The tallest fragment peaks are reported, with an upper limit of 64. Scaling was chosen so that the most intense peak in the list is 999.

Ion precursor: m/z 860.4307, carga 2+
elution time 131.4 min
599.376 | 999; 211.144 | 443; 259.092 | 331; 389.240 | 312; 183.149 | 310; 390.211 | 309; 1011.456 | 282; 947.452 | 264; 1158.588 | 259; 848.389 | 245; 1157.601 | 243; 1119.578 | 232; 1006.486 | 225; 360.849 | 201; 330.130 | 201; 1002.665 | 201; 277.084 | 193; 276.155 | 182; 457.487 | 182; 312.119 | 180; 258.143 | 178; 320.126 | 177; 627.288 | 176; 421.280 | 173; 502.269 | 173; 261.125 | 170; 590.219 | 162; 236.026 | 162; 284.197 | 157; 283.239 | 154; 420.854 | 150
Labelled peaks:
276.155: y2
389.240: y3
599.376: y5
1006.486: y8
1119.578: y9
258.143: y2-H2O
312.119: internal-EEA-H2O
330.130: internal-EEA
Possible identities:
- AVEEATLM(+15.99)EMPLLEK 50%
- AVEEATLMEM(+15.99)PLLEK 40%
Same sequence; the site is what is uncertain.
Neutral mass: 1718.847 Da

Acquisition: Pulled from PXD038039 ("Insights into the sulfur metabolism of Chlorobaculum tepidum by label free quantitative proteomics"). Taxonomy: Chlorobaculum tepidum TLS. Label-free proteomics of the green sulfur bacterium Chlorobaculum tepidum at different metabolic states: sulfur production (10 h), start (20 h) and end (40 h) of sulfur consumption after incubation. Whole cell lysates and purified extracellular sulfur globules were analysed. Sample conditions: material: whole cell lysate; time: 40 hours post incubation. Proteolysis: trypsin. The peptide ions were fragmented by HCD.